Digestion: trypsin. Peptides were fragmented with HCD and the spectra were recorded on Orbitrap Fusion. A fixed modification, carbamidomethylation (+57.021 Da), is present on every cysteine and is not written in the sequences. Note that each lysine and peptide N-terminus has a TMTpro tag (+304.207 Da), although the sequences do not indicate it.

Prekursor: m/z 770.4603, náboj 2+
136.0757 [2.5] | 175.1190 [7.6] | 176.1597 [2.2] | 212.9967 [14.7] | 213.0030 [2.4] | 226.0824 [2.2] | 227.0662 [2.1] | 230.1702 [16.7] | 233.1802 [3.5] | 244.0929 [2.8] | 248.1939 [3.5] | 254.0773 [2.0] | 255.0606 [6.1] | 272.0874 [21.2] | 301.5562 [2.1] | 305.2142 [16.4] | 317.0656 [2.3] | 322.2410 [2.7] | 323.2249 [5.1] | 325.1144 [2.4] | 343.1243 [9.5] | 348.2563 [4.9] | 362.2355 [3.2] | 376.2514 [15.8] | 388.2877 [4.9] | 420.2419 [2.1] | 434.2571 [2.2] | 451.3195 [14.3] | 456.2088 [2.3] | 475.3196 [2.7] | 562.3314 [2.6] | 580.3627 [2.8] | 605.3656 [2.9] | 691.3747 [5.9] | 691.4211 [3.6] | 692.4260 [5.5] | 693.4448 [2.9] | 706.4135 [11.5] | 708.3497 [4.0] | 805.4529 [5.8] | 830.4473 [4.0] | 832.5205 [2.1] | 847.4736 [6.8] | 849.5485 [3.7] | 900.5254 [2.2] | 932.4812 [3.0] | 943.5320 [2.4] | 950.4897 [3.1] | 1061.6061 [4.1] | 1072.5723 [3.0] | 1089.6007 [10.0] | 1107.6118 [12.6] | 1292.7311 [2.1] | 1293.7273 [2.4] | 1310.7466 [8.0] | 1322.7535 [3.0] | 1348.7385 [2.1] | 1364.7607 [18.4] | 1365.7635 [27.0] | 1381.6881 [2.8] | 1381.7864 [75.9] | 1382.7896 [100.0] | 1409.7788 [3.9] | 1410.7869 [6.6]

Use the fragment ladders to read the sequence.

The precursor at m/z 770.4603 with charge 2+ has a neutral mass of 1538.906 Da.

The y series goes from the C-terminus, and its starting value is water plus a proton (19.018):
y1 451.3195: +432.3017 = K(+304.21)
y2 580.3627: +129.0432 = E
y3 693.4448: +113.0821 = L/I
y4 849.5485: +156.1037 = R
Delta mass, final y ion to intact peptide (MH+): 690.36 = residues left unassigned

b series, N-terminal end first, starting from the mass of a proton (1.007):
b1 376.2514: +375.2441 = A with the terminal +304.21
b2 562.3314: +186.0800 = W
b3 691.3747: +129.0433 = E
b4 847.4736: +156.0989 = R
b6 1089.6007: +242.1271 = a gap consistent with E + L/I
Step from the last b ion to MH+ less water: 432.30 = K(+304.21)

This spectrum was matched to AWERLEK, which has a computed mass of 1538.907 Da. Note that the steps do not separate L from I.

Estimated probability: 99%
Fragment ions:
451.3195	y1+
580.3627	y2+
693.4448	y3+
849.5485	y4+
376.2514	b1+
562.3314	b2+
691.3747	b3+
847.4736	b4+
1089.6007	b6+
832.5205	y4-NH3+
830.4473	b4-NH3+
943.5320	b5-NH3+
1072.5723	b6-NH3+
348.2563	a1+
1061.6061	a6+
305.2142	intact tag